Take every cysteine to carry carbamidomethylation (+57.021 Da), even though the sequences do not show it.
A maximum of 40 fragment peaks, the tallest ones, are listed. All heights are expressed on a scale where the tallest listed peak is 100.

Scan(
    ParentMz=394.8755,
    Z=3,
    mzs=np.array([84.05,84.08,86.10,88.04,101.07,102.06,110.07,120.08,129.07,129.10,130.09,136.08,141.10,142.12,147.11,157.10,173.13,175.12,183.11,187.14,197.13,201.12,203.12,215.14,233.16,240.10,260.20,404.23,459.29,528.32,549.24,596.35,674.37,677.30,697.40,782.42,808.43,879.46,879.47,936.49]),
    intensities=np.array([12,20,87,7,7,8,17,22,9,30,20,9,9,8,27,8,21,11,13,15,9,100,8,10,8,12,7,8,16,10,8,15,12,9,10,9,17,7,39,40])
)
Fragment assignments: 84.05 imm. E-H2O | 84.08 imm. K-NH3 | 86.10 imm. L/I | 88.04 a1 | 101.07 imm. Q | 102.06 imm. E | 110.07 imm. H | 129.10 y1-H2O | 130.09 y1-NH3 | 147.11 y1 | 201.12 a2 | 260.20 y2 | 404.23 y7-H2O++ | 459.29 y4 | 596.35 y5 | 697.40 y6 | 808.43 y7-NH3 | 936.49 y8-H2O
Interpretation: DLEQTHAQIK
Reliability: 99%
PTMs: none
Calculated monoisotopic mass: 1181.6041 Da
Mass error: +0.5 ppm
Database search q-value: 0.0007
Species: Sordaria macrospora
Stretches of unproven order: D1-Q4, A7-Q8

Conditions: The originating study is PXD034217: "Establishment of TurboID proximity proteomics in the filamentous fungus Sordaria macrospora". The sample is from Sordaria macrospora. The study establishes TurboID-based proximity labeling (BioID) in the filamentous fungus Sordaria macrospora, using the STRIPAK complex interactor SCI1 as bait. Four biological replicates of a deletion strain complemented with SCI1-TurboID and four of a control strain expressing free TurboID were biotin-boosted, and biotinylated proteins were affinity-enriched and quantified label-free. Sample conditions: material: mycelium; medium: Sordaria Westergaard's medium with 50 nM biotin and 40 mg/L arginine; time: 4 days growth; treatment: biotin boost 10 µM, 30 min; extract: biotin affinity purification (Strep-Tactin). Digest: trypsin. The spectra were recorded on Q Exactive HF. Where isotope peaks gave a fragment's charge, it was converted to its singly charged m/z.